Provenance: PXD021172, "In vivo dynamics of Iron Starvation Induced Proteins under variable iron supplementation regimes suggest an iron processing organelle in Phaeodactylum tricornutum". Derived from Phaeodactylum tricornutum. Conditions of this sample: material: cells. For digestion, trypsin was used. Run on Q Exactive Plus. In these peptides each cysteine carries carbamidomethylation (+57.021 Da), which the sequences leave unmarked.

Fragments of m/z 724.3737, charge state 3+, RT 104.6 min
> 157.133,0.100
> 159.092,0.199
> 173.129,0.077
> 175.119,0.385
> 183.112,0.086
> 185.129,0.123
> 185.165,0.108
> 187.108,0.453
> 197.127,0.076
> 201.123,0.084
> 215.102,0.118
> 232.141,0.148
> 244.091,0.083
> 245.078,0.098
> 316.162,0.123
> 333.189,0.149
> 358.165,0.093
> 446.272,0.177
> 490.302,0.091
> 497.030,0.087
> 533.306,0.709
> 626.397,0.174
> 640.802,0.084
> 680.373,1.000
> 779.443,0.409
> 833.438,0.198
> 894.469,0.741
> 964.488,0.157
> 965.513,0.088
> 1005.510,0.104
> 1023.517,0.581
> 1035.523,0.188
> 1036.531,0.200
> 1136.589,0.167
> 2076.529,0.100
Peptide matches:
#1 DVEKTFLMAIEDVFSITGR (99%)
Chemical formula: C97H155N23O31S
Calculated monoisotopic mass: 2170.0980 Da
Error: +0.6 ppm
Explained intensity: 86%
Cleavages seen: 13 of 18
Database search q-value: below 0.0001
Taxon: Phaeodactylum tricornutum
Order taken from the database: D1-V2, E3-L7
Assigned peaks:
- y6+, 680.373
- y8+, 894.469
- y5+, 533.306
- y9+, 1023.517
- a2+, 187.108
- y7+, 779.443
- y1+, 175.119
- b9+ isotope, 1036.531
- b7+, 833.438
- b9+, 1035.523
- y4+, 446.272
- y10+, 1136.589
- b8+, 964.488
- y3+, 333.189
- y2+, 232.141
- int. AI, 185.129
- y3-NH3+, 316.162
- b2+, 215.102
- y9-H2O+, 1005.510
- int. AI-CO, 157.133
- int. ED, 245.078
- int. KTFL, 490.302
- int. SI-H2O, 183.112
- int. SI, 201.123
- int. SI-CO, 173.129